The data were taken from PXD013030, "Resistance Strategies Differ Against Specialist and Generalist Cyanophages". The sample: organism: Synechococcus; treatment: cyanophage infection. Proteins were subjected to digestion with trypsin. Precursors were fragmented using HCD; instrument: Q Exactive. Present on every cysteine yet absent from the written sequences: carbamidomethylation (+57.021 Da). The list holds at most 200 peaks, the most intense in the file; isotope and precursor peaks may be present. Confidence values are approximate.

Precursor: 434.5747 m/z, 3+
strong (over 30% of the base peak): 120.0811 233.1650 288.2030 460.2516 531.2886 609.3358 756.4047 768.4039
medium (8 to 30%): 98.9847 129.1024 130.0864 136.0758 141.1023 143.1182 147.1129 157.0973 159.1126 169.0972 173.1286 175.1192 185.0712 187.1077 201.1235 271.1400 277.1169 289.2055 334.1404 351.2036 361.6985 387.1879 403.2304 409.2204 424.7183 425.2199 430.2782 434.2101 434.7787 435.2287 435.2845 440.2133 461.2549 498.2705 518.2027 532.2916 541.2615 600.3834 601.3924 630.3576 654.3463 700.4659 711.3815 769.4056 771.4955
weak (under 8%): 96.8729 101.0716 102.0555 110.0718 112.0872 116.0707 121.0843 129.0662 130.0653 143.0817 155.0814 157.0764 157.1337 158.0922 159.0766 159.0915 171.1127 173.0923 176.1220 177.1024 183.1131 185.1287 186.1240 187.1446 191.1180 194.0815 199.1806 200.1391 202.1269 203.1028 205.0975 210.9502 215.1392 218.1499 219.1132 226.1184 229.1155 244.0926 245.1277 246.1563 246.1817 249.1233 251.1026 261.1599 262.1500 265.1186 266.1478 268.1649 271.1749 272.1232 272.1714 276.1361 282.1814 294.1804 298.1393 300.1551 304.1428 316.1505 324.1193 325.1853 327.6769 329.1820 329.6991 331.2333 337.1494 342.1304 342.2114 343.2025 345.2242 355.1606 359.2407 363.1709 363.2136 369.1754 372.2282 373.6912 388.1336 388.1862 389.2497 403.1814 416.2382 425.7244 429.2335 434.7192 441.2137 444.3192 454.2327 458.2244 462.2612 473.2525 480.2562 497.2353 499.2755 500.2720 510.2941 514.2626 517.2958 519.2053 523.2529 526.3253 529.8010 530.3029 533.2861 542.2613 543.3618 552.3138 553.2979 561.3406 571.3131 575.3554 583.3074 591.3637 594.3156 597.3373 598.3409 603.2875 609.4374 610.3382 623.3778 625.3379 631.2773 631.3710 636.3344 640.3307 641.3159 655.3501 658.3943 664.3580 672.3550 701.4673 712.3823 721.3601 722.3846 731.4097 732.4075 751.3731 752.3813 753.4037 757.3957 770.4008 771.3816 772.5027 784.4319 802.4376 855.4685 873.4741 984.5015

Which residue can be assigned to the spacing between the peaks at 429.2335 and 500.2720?
The separation is 71.0385, consistent with alanine (A) at residue mass 71.0371.

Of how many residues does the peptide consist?
The peptide is 13 residues long.

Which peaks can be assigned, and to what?
m/z 102.0555: immonium E
m/z 112.0872: immonium R-NH3
m/z 158.0922: y1-NH3
m/z 173.1286: a2
m/z 175.1192: y1
m/z 176.1220: y1 13C
m/z 183.1131: b2-H2O
m/z 201.1235: b2
m/z 202.1269: b2 13C
m/z 244.0926: int(AGD)
m/z 266.1478: y5 2+
m/z 271.1749: y2-NH3
m/z 272.1232: int(EAA)
m/z 282.1814: b3-H2O
m/z 288.2030: y2
m/z 289.2055: y2 13C
m/z 298.1393: int(SVE-H2O)
m/z 300.1551: int(VEA)
m/z 316.1505: int(SVE)
m/z 329.1820: int(TVAG)
m/z 387.1879: int(SVEA)
m/z 403.2304: y3
m/z 429.2335: b4
m/z 460.2516: y4
m/z 461.2549: y4 13C
m/z 462.2612: y4 13C2
m/z 500.2720: b5
m/z 514.2626: y5-NH3
m/z 531.2886: y5
m/z 532.2916: y5 13C
m/z 553.2979: b6-H2O
m/z 571.3131: b6
m/z 630.3576: y6
m/z 654.3463: b7-H2O
m/z 655.3501: b7-H2O 13C
m/z 672.3550: b7
m/z 731.4097: y7
m/z 732.4075: y7 13C
m/z 784.4319: y8-H2O
m/z 802.4376: y8
m/z 855.4685: y9-H2O
m/z 873.4741: y9

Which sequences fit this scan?
* ISVEAATVAGDIR, high

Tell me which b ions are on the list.
b2, b4, b5, b6 and b7.

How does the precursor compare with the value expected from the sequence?
The error is +2.8 ppm relative to the theoretical m/z of 434.5735.

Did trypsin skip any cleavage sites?
Count: 0.

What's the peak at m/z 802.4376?
The m/z 802.4376 peak is y8, meaning the last 8 residues (ATVAGDIR), charge 1+.